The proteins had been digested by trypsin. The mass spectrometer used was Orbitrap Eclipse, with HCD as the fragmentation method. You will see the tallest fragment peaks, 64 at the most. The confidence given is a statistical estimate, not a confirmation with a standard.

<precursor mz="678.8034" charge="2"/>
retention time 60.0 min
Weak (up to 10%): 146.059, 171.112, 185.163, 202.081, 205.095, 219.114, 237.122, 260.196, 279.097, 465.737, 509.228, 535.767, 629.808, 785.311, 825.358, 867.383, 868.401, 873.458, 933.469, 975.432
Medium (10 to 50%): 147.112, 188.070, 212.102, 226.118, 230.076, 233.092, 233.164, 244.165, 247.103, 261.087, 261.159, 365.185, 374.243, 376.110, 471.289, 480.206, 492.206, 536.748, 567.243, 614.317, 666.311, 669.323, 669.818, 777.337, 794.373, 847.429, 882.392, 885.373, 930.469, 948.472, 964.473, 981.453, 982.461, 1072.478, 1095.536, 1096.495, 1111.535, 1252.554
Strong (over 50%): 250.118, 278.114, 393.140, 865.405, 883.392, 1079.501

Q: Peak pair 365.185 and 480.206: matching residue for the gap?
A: The distance between the peaks is 115.021, which fits the residue mass of aspartate (D), 115.027.

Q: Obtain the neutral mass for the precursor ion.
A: The calculation (m/z − 1.00728) × 2 returns 1355.592 Da.

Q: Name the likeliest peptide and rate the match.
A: NYDVAQVSDSMK (99%)

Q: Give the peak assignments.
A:
147.112	y1
171.112	int(VA)
250.118	a2
261.087	b2-NH3
278.114	b2
279.097	int(YD)
365.185	y3
376.110	b3-NH3
393.140	b3
480.206	y4
492.206	b4
567.243	y5
666.311	y6
777.337	y7-NH3
794.373	y7
865.405	y8
964.473	y9
1079.501	y10

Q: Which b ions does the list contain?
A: b2, b3 and b4.

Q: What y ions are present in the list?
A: y1, y3, y4, y5, y6, y7, y8, y9 and y10.